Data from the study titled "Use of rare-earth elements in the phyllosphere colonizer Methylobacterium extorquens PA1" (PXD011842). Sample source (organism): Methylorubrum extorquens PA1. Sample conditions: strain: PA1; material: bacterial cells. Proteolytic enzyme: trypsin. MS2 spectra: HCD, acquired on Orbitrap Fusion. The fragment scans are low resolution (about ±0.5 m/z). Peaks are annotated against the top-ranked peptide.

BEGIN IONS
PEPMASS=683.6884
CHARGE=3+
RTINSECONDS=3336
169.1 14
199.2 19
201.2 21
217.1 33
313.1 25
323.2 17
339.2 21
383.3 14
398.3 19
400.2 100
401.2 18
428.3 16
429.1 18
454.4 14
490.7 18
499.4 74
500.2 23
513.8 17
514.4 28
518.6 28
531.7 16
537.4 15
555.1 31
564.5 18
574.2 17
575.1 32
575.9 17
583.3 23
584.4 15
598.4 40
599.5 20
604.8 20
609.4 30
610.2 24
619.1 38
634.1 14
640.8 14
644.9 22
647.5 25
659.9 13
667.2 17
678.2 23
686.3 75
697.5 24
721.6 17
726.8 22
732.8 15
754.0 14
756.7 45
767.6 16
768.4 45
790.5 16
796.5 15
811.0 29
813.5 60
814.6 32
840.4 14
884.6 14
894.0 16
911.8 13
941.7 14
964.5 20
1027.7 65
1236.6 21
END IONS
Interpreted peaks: {"383.3": "y4-NH3", "400.2": "y4", "401.2": "y4 M+1", "428.3": "b4", "499.4": "y5", "555.1": "b10++", "583.3": "b11++", "598.4": "y6", "599.5": "y6 M+1", "619.1": "b12++", "647.5": "b13++", "796.5": "y9-NH3", "813.5": "y9", "814.6": "y9 M+1", "884.6": "y10", "964.5": "b8", "1236.6": "b12"}
Proposed sequence: GLTRYEPFGSGAGASVVPGAR
Est. probability: 99%
Mods: none
Chemical formula: C90H141N27O28
Matched intensity: 35%
Source protein: Cell envelope protein SmpA (BK022_07570, A0A1S1P753)
Observed mass: 2048.043 Da
Stretches of unproven order: G1-R4, Y5-F8, G9-S10, A14-S15, P18-R21